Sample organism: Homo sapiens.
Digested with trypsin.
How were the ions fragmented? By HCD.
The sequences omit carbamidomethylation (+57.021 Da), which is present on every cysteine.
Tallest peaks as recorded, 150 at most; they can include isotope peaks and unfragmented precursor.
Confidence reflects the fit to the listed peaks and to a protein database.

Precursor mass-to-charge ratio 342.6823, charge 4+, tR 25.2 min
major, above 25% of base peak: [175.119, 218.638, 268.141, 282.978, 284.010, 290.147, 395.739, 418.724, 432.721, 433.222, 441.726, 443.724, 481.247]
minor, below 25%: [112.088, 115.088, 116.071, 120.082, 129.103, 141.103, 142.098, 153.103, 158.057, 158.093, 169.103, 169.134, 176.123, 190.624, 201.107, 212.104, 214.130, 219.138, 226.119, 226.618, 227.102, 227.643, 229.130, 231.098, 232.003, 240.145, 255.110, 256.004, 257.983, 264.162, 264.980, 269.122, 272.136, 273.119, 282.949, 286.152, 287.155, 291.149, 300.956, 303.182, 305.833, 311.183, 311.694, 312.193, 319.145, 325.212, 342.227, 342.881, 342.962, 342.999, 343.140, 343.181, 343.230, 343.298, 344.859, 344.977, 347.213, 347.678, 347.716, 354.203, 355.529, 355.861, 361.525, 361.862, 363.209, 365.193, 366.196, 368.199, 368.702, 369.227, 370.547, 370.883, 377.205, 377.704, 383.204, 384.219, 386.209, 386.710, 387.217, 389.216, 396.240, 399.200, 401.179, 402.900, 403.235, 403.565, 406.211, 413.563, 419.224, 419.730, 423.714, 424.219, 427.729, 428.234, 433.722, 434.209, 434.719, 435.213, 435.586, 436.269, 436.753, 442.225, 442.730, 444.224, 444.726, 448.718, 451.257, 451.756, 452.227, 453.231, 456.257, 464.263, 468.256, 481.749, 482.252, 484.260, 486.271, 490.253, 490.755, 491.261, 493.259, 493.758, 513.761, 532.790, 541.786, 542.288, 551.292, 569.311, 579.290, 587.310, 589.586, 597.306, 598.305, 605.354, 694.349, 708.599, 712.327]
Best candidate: ERPVDREPVDR
Assignment confidence: very high
PTMs: none
Elemental formula: C56H94N20O20
Theoretical neutral mass: 1366.6953 Da
Precursor mass error: +3.5 ppm
Explained intensity: 56%
Bond coverage: 10 of 10
Source protein: Tether containing UBX domain for GLUT4 (ASPSCR1, Q9BZE9)
Position in protein: 310-320
Protein's organism: Homo sapiens
Order taken from the database: none
Ion assignments: [(290.147, "y2"), (432.721, "b7-18^2+"), (175.119, "y1"), (443.724, "y7^2+"), (481.247, "b8-18^2+"), (433.222, "b7-18^2+ 13C"), (268.141, "b2-18"), (441.726, "b7^2+"), (481.749, "b8-18^2+ 13C"), (368.199, "b6-18^2+"), (365.193, "b3-18"), (444.224, "y7^2+ 13C"), (386.209, "y6^2+"), (286.152, "b2"), (434.719, "y7-18^2+"), (389.216, "y3"), (442.225, "b7^2+ 13C"), (368.702, "b6-18^2+ 13C"), (493.259, "y8^2+"), (490.253, "b8^2+"), (269.122, "b2-17"), (291.149, "y2 13C"), (597.306, "b5"), (273.119, "y2-17"), (486.271, "y4"), (435.213, "y7-17^2+"), (413.563, "y10^3+"), (433.722, "b7-18^2+ 13C2"), (579.290, "b5-18"), (468.256, "y4-18"), (377.205, "b6^2+"), (444.726, "y7^2+ 13C2"), (361.525, "y9^3+"), (490.755, "b8^2+ 13C"), (158.093, "y1-17"), (112.088, "immonium R-17"), (482.252, "b8-18^2+ 13C2"), (493.758, "y8^2+ 13C"), (383.204, "b3"), (401.179, "internal DRE"), (464.263, "b4-18"), (386.710, "y6^2+ 13C"), (366.196, "b3-18 13C"), (541.786, "y9^2+"), (442.730, "b7^2+ 13C2"), (542.288, "y9^2+ 13C"), (361.862, "y9^3+ 13C"), (272.136, "y2-18"), (176.123, "y1 13C"), (598.305, "b5 13C"), (377.704, "b6^2+ 13C"), (287.155, "b2 13C"), (491.261, "b8^2+ 13C2"), (227.102, "internal EP")]